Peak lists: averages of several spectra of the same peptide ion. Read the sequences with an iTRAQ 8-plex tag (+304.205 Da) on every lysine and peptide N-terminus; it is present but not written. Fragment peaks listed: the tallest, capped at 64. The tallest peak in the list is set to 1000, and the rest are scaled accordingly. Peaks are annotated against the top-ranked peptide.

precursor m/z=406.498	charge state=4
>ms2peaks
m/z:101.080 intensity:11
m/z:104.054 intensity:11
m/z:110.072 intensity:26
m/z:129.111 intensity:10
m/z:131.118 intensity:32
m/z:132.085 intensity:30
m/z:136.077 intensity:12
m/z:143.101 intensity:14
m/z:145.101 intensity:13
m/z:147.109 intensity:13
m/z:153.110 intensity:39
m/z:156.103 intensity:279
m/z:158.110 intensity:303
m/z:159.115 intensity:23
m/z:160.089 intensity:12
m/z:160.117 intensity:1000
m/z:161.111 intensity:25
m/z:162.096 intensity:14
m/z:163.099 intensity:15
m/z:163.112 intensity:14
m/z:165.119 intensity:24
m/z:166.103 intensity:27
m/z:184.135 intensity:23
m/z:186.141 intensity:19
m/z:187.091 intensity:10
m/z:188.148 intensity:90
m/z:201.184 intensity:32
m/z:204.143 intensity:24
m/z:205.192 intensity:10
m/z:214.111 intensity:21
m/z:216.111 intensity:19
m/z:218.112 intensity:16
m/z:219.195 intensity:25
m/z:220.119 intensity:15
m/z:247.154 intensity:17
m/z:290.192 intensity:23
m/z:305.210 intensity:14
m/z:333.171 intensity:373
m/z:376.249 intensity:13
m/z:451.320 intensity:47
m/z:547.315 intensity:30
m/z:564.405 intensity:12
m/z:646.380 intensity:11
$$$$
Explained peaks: [(451.320, "y1"), (547.315, "b3"), (305.210, "cleaved tag"), (376.249, "b1"), (564.405, "y2"), (646.380, "b4")]
Match: AGNVAADGVIK
Estimated probability: 90%
Next best: nothing close
PTMs: only the fixed ones; Formula: C57[13C]14H123N19[15N]2O21; Theoretical neutral mass: 1621.9613 Da; Share of listed intensity explained: 5%; From protein: Elongation factor Ts (tsf, P0A6P1); Residues whose order the peaks leave open: G2-N3, A5-V9

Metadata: Sample source (organism): Escherichia coli. Dissociation method: HCD.